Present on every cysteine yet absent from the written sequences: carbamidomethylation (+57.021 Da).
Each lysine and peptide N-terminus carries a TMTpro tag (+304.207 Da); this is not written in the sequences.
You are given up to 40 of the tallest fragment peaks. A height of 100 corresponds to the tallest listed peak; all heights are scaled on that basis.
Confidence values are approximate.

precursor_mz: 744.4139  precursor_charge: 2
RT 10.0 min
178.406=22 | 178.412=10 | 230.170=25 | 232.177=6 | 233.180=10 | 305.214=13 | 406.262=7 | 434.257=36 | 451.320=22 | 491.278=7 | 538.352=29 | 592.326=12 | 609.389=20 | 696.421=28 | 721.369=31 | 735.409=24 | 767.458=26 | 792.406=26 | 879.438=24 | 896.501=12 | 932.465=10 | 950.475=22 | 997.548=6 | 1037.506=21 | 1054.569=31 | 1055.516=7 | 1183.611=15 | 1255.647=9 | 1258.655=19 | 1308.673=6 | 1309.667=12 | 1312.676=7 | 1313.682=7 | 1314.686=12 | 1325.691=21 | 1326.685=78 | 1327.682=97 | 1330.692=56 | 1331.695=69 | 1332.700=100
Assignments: {"305.214": "whole tag", "406.262": "a(1)", "434.257": "b(1)", "451.320": "y(1)", "491.278": "b(2)", "538.352": "y(2)", "592.326": "b(3)", "609.389": "y(3)", "696.421": "y(4)", "721.369": "b(4)", "735.409": "precursor-H2O²⁺", "767.458": "y(5)", "792.406": "b(5)", "879.438": "b(6)", "896.501": "y(6)", "932.465": "b(7)-H2O", "950.475": "b(7)", "997.548": "y(7)", "1037.506": "b(8)", "1054.569": "y(8)"}
Candidate: EGTEASASK (confidence 0.99)
Modifications: only the fixed ones | Elemental formula: C50[13C]14H108N12[15N]4O23 | Monoisotopic mass: 1486.8124 Da | Mass error: +0.5 ppm | From protein: Signal peptide peptidase (HM13, Q8TCT9) | Location: 362-370 | Neutral mass: 1486.813 Da

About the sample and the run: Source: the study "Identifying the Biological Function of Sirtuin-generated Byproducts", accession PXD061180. The sample was sourced from Homo sapiens. The sample: strain: HCT116; material: cell lysate; extract: soluble fraction after 48-58 °C heat gradient; multiplexed treatments: water control, O-acetyl-ADP-ribose, ADP-ribose, nicotinamide, NAD, AMP (1 mM each). The protease used was trypsin. The instrument in this experiment was Orbitrap Fusion Lumos; ions were fragmented by HCD.